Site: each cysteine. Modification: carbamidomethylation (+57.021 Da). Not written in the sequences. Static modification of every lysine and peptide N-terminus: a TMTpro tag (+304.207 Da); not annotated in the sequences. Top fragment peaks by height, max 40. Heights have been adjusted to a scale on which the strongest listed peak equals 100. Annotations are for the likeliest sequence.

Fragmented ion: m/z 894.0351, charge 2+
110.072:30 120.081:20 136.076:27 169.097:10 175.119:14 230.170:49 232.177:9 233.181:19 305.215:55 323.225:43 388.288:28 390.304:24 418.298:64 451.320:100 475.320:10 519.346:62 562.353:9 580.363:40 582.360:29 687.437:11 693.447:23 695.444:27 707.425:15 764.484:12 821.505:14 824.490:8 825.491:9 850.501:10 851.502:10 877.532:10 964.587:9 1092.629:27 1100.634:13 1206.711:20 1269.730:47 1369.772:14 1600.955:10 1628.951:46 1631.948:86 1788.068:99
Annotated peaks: 451.32 = y1 +K, 582.36 = y2 +M, 695.44 = y3 +L, 824.49 = y4 +E, 1100.63 = y6 +YL, 1369.77 = y9 +TPA, 418.30 = b1 +L, 519.35 = b2 +T, 687.44 = b4 +PA, 850.50 = b5 +Y, 1092.63 = b7 +LE, 390.30 = a1, 136.08 = imm(Y), 305.22 = intact tag, 851.50 = b5 isotope
Proposed peptide: LTPAYLELMK (near certain)
Mods: only the fixed ones
Formula: C71[13C]14H141N13[15N]4O21S
Theoretical neutral mass: 1786.0560 Da
Intensity explained: 41%
Backbone bonds with an ion: 8 of 9
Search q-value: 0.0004
Order not fixed by the main ion series: P3-A4

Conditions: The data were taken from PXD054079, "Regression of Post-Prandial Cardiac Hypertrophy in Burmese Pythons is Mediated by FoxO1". Source species: Python bivittatus. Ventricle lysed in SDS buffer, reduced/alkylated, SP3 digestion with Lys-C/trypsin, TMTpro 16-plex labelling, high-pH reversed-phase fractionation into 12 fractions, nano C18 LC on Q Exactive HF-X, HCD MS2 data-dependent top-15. Sample details: material: heart ventricle tissue; mixed: pooled feeding timepoints (TMT multiplex). Digested with trypsin. MS/MS acquired on Q Exactive HF-X. Processing: isotope clusters collapsed and converted to charge 1; other peaks left as measured.